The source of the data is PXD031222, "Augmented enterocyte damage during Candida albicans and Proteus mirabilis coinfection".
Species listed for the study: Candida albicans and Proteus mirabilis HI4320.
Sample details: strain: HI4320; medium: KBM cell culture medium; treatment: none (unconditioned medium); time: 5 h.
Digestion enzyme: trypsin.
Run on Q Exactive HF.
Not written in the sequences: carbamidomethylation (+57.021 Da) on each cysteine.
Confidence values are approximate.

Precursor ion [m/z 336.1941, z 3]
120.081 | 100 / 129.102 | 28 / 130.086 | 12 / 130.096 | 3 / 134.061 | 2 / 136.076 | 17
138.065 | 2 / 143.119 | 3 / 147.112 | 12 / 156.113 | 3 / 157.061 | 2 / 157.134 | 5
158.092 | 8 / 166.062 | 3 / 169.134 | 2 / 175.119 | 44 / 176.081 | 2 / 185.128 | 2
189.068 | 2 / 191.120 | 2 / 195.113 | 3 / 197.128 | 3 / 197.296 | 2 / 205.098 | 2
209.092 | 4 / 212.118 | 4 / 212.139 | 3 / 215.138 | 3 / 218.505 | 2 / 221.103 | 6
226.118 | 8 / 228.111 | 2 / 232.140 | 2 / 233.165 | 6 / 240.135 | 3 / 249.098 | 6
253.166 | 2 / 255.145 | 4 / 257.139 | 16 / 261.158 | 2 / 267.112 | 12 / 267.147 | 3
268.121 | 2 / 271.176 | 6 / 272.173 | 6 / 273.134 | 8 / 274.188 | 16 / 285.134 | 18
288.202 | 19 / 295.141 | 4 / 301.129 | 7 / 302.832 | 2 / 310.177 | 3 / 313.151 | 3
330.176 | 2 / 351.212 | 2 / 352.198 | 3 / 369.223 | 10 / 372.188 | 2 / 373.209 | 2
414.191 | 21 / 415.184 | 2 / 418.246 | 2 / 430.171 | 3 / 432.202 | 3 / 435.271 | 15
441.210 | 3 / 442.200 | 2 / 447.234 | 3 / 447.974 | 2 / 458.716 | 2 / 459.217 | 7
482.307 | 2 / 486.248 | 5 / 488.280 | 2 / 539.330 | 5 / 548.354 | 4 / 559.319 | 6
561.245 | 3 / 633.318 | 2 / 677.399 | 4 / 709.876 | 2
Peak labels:
120.08 → F immonium
158.09 → y(1)-17
175.12 → y(1)
271.18 → y(2)-17
288.20 → y(2)
313.15 → b(3)-17
330.18 → b(3)
372.19 → internal-NKE
418.25 → y(3)-17
435.27 → y(3)
441.21 → b(4)-18
459.22 → b(4)
548.35 → y(4)
677.40 → y(5)
Call: SNKEIFLR
Confidence: 0.99
Modified residues: none
Molecular formula: C45H75N13O13
Calculated mass: 1005.5607 Da
Intensity explained: 39%
Precursor neutral mass: 1005.560 Da
Order not fixed by the main ion series: S1-K3